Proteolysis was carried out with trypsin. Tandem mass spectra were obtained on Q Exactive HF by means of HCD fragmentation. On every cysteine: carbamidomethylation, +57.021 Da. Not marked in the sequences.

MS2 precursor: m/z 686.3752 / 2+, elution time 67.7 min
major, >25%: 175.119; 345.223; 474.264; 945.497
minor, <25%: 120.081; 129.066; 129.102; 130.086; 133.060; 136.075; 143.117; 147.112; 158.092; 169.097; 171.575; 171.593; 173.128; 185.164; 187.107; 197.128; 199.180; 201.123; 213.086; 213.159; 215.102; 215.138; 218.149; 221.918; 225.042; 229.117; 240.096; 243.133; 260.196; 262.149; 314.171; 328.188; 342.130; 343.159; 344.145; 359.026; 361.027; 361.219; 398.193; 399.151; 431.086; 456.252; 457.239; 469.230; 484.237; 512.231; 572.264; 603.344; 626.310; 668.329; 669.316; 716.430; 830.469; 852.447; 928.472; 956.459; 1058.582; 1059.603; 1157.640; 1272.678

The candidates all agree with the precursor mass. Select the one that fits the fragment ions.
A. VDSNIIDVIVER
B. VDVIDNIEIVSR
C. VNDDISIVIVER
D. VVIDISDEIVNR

B

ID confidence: 99%
Peak annotations: 158.092 (y1-NH3), 175.119 (y1), 187.107 (a2), 215.102 (b2), 262.149 (y2), 314.171 (b3), 328.188 (int(DVI)), 343.159 (int(IDN)), 361.219 (y3), 603.344 (y5), 716.430 (y6), 830.469 (y7), 928.472 (y8-NH3), 945.497 (y8), 1058.582 (y9), 1157.640 (y10), 1272.678 (y11)